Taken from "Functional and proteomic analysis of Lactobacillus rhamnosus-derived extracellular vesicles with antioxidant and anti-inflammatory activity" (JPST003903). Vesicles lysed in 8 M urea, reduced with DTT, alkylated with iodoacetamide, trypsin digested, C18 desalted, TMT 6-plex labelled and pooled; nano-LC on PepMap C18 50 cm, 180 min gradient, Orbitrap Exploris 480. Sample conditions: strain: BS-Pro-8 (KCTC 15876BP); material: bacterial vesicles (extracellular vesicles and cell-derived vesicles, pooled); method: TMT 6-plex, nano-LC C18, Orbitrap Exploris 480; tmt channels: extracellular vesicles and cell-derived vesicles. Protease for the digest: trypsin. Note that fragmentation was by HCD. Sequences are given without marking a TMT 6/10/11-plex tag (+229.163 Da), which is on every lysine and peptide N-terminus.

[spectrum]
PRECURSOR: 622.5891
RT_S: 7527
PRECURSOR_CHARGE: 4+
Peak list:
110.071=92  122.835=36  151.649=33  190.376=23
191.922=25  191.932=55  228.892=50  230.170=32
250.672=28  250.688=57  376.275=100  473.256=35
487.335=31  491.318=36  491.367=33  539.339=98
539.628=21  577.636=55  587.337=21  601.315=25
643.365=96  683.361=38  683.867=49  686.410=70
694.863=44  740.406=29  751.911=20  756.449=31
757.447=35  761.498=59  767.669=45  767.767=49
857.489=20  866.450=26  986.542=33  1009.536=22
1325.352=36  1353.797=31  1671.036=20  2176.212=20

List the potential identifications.
- NELGLTEIHEIHDAFYK 0.99

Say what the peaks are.
  110.071 Imm-H
  230.170 intact tag
  376.275 y1
  473.256 b2
  539.339 y2
  577.636 b13^3
  601.315 b14^3
  643.365 b4
  683.361 b10^2
  683.867 b10^2 isotope
  686.410 y3
  694.863 y9^2
  756.449 b5
  757.447 y4
  857.489 b6
  866.450 y12^2
  986.542 b7
  1009.536 y6

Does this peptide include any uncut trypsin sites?
No missed sites.

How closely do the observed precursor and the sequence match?
The m/z calculates to 622.5876, so the error is +2.5 ppm.